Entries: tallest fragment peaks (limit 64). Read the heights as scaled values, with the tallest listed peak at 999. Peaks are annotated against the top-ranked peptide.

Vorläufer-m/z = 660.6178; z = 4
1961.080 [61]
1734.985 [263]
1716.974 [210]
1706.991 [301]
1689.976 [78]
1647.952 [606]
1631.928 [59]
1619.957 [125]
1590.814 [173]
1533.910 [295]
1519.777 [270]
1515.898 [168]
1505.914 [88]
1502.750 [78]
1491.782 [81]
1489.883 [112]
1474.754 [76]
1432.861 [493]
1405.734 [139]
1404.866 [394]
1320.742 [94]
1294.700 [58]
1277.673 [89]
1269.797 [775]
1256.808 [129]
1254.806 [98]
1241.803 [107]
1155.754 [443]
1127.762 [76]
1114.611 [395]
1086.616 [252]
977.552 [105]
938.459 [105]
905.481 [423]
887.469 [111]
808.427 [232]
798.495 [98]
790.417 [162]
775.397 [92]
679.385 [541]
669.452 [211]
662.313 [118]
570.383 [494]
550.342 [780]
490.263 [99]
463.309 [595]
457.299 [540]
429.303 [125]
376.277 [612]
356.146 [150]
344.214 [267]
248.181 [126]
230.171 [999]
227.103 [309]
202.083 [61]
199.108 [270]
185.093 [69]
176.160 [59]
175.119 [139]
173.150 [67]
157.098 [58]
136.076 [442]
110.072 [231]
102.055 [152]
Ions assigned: 376.277 [y_1 +K(tmt)], 463.309 [y_2 +S], 550.342 [y_3 +S], 679.385 [y_4 +E], 808.427 [y_5 +E], 905.481 [y_6 +P], 344.214 [b_1 +(tmt)-N], 457.299 [b_2 +I], 570.383 [b_3 +L], 669.452 [b_4 +V], 798.495 [b_5 +E], 1155.754 [b_6 +K(tmt)], 1269.797 [b_7 +N], 1432.861 [b_8 +Y], 1533.910 [b_9 +T], 1647.952 [b_10 +N], 1734.985 [b_11 +S], 1961.080 [b_13 +PE], 790.417 [y_5-H2O], 887.469 [y_6-H2O], 1515.898 [b_9-H2O], 1716.974 [b_11-H2O], 429.303 [a_2], 1127.762 [a_6], 1241.803 [a_7], 1404.866 [a_8], 1505.914 [a_9], 1619.957 [a_10], 1706.991 [a_11], 157.098 [SP-CO internal], 185.093 [SP internal], 199.108 [PE-CO internal], 202.083 [NS internal], 227.103 [PE internal], 356.146 [PEE internal], 102.055 [E immonium], 136.076 [Y immonium], 230.171 [intact tag]
Best hit: (tmt)-NILVEK(tmt)NYTNSPEESSK(tmt), firm, 99%
Modified residues: a TMT 6/10/11-plex tag on the N-terminus, a TMT 6/10/11-plex tag on K6 and a TMT 6/10/11-plex tag on K17
Molecular formula: C107[13C]12H194N25[15N]3O38
Precursor error: -0.1 ppm
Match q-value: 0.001
From protein: Protein IMPACT (IMPACT, Q9P2X3)
Location: 287-303
Measured neutral mass: 2638.442 Da
Residues the ladder does not order: none

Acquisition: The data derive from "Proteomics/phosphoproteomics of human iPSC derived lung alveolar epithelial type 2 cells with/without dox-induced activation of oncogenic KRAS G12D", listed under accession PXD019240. In terms of species, the sample is from Homo sapiens. Recorded for this sample: strain: iPSC line with NKX2-1 GFP and SFTPC tdTomato reporters; material: iPSC-derived alveolar epithelial type 2 cells; genotype: doxycycline-inducible KRAS G12D in AAVS1; extract: whole proteome; tmt mix: doxycycline vs vehicle. Digestion protease: trypsin. The instrument in this experiment was Q Exactive HF-X. These are deconvoluted peaks, so an ion of higher charge, the precursor included, can appear at its 1+ m/z.